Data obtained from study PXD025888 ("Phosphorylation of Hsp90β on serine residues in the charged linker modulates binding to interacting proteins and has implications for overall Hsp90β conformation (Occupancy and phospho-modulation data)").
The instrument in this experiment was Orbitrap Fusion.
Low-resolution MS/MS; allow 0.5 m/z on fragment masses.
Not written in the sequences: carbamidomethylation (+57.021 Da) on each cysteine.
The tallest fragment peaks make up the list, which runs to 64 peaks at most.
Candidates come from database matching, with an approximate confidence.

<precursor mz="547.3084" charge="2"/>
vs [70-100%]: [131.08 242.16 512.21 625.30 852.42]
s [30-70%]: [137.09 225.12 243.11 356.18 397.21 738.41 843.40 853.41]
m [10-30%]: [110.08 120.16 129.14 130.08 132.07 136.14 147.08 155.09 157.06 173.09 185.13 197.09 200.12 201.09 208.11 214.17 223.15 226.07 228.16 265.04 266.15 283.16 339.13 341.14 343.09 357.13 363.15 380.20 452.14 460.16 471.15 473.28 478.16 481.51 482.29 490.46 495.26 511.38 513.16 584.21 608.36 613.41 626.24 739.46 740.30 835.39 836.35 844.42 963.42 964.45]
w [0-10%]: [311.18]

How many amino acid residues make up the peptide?
It has 9 residues.

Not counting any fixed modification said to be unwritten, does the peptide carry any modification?
Yes, it carries a heavy SILAC label on K9.

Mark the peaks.
137.09 y1-H2O; 155.09 y1; 214.17 a2; 225.12 b2-NH3; 242.16 b2; 266.15 y2-NH3; 283.16 y2; 339.13 b3-NH3; 356.18 b3; 357.13 b3 13C; 380.20 y3-NH3; 397.21 y3; 512.21 y4; 513.16 y4 13C; 625.30 y5; 626.24 y5 13C; 738.41 y6; 739.46 y6 13C; 835.39 y7-NH3; 836.35 y7-NH3 13C; 852.42 y7

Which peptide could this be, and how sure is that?
1. LQNIIDNQK(+8) [0.99]

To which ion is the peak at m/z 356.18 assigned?
The m/z 356.18 peak is b3, meaning the first 3 residues (LQN), charge 1+.